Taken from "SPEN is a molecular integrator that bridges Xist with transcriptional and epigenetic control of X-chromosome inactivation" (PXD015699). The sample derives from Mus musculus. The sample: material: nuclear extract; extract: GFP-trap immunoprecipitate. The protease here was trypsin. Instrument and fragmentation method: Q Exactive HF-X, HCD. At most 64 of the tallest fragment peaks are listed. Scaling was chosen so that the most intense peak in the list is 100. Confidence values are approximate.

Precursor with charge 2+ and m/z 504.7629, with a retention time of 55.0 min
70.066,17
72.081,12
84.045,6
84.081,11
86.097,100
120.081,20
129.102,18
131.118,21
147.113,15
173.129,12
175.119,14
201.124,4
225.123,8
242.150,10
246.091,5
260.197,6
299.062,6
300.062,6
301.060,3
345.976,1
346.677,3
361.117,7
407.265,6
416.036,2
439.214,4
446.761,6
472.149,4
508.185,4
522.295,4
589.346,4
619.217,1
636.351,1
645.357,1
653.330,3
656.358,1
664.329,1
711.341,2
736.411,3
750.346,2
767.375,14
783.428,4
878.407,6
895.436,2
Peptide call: LQNMDFLK
ID confidence: confident, 99%
Competing matches: -
Mass error: +0.2 ppm
Share of listed intensity explained: 66%
Bonds covered: 7 of 7
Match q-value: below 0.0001
Source protein: HAUS augmin-like complex subunit 1 (Haus1, Q8BHX1)
Location: 179-186
Species: Mus musculus
Neutral mass: 1007.511 Da
Identified fragments: immonium Q-NH3 = 84.045, immonium K-NH3 = 84.081, immonium L/I = 86.097, immonium F = 120.081, y1-H2O = 129.102, y1 = 147.113, b2-NH3 = 225.123, b2 = 242.150, int. NM = 246.091, y2 = 260.197, int. NMD = 361.117, y3 = 407.265, y7-H2O(2+) = 439.214, int. NMDF = 508.185, y4 = 522.295, y5 = 653.330, y6-NH3 = 750.346, y6 = 767.375, y7-NH3 = 878.407, y7 = 895.436